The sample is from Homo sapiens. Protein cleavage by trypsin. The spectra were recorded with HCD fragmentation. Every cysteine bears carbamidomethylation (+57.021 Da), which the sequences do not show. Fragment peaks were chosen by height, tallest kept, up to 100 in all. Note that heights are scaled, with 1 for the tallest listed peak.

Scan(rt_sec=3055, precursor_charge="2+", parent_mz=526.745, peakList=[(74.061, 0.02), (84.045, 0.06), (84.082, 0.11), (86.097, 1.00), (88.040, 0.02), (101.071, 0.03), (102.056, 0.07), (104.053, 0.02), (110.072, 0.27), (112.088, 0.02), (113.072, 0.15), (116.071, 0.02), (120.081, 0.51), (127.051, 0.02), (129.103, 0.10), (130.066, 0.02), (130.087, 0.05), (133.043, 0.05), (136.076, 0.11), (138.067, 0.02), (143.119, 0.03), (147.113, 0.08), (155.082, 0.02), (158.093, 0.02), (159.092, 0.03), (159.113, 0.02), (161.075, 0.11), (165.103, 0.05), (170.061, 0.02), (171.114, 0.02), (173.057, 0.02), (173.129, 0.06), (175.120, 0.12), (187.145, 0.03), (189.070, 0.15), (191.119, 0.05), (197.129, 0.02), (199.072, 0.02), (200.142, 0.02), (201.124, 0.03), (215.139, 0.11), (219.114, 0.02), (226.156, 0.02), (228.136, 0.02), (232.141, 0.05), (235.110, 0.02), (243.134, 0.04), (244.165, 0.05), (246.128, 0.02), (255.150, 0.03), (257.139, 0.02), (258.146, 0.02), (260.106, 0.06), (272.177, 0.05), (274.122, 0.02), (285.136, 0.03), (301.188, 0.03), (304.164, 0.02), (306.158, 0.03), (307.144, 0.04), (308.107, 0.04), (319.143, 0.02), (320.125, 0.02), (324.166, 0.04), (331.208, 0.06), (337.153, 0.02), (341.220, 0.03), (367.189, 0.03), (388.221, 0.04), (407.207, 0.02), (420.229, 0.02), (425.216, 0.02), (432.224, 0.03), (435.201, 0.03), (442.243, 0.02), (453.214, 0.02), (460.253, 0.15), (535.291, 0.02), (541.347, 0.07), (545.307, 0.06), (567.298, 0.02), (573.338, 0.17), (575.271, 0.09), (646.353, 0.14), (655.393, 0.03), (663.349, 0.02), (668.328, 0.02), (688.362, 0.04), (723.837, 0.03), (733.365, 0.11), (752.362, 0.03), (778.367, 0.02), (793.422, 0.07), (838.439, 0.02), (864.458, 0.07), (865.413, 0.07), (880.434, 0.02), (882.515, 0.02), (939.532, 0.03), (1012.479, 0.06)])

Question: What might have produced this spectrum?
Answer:
- GDFCIQ(deam)VGR: near certain

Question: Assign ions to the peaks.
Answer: 175.120 [y1], 232.141 [y2], 331.208 [y3], 460.253 [y4], 573.338 [y5], 733.365 [y6], 367.189 [y6 2+], 880.434 [y7], 173.057 [b2], 320.125 [b3], 158.093 [y1-NH3], 442.243 [y4-H2O], 86.097 [L/I immonium], 88.040 [D immonium], 112.088 [R-NH3 immonium], 120.081 [F immonium], 133.043 [C(cam) immonium]

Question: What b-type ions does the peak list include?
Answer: b2 and b3.

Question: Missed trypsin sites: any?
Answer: None present.

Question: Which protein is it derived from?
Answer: Putative nucleoside diphosphate kinase (NME2P1, O60361), residues 91 to 99 (other genes whose proteins hold it: 2).

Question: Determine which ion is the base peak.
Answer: Identity of m/z 86.097: L/I immonium - the immonium ion of leucine or isoleucine.